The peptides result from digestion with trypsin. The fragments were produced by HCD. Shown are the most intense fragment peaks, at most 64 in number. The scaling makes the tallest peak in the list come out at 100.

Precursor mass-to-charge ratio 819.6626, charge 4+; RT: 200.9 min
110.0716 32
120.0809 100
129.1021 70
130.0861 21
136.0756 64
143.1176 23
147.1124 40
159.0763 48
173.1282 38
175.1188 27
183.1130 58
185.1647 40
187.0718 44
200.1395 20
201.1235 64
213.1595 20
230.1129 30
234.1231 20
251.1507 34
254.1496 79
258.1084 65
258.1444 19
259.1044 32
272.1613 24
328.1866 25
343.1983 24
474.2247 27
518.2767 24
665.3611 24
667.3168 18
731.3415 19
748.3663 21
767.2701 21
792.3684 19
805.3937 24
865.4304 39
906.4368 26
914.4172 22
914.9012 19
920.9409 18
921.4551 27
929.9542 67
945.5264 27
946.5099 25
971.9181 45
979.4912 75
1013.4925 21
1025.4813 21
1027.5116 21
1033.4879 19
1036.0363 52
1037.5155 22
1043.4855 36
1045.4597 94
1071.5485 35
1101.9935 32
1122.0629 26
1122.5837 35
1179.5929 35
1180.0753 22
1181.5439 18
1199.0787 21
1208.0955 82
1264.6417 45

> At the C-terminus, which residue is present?
It is lysine (K).

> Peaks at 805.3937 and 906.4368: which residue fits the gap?
Gap: 101.0431 | Match: threonine (T) | Residue mass: 101.0477

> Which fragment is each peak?
147.1124 -> y1 +K, 518.2767 -> y4 +IEE, 805.3937 -> y7 +ASE, 906.4368 -> y8 +T, 1043.4855 -> y9 +H, 865.4304 -> y15(2+), 929.9542 -> y16(2+) +E, 979.4912 -> y17(2+) +V, 1036.0363 -> y18(2+) +L, 1071.5485 -> y19(2+) +A, 1122.0629 -> y20(2+) +T, 1179.5929 -> y21(2+) +D, 1208.0955 -> y22(2+) +G, 1264.6417 -> y23(2+) +L, 201.1235 -> b2 +LS, 272.1613 -> b3 +A, 343.1983 -> b4 +A, 748.3663 -> b8, 1033.4879 -> b11 +LGD, 129.1021 -> y1-H2O, 130.0861 -> y1-NH3, 258.1444 -> y2-H2O, 1025.4813 -> y9-H2O, 920.9409 -> y16-H2O(2+), 921.4551 -> y16-NH3(2+), 1027.5116 -> y18-NH3(2+), 1199.0787 -> y22-H2O(2+), 183.1130 -> b2-H2O, 254.1496 -> b3-H2O, 731.3415 -> b8-NH3, 173.1282 -> a2, 159.0763 -> internal SA, 185.1647 -> internal LV-CO, 213.1595 -> internal LV, 230.1129 -> internal SAA, 259.1044 -> internal SGN, 110.0716 -> Imm-H, 120.0809 -> Imm-F

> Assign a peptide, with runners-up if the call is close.
LSAASGNFLGDTALVENLETTKHTASEIEEK 99%

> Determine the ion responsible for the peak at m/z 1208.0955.
m/z 1208.0955 represents y22(2+), namely the last 22 residues (GDTALVENLETTKHTASEIEEK), charge 2+.

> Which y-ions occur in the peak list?
y1, y4, y7, y8, y9, y15, y16, y17, y18, y19, y20, y21, y22 and y23.

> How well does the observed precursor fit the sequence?
With a calculated m/z of 819.6624, the error comes to +0.2 ppm.

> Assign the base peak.
For m/z 120.0809, the assignment is Imm-F: the immonium ion of phenylalanine.